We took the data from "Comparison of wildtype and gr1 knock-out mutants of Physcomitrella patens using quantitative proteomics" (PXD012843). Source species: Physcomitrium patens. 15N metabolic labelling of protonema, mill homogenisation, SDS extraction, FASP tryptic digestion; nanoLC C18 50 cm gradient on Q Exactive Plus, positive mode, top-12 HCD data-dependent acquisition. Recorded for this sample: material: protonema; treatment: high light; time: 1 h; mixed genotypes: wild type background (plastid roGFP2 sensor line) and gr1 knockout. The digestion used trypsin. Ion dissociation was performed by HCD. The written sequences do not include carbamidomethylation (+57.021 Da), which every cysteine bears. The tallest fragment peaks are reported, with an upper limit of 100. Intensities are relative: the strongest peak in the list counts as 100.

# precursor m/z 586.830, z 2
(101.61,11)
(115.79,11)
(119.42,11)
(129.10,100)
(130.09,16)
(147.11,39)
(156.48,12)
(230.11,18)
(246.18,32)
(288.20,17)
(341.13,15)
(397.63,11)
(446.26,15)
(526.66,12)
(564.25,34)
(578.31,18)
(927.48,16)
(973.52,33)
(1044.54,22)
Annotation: 129.10 y1-18, 130.09 y1-17, 147.11 y1, 246.18 y2, 446.26 y4, 578.31 p-17^2, 927.48 b9, 973.52 y9, 1044.54 y10
Match: KAAEEVVAEVK (99%)
PTMs: none; Chemical formula: C51H89N13O18; Calculated mass: 1171.6449 Da; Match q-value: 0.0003; Organism: Physcomitrium patens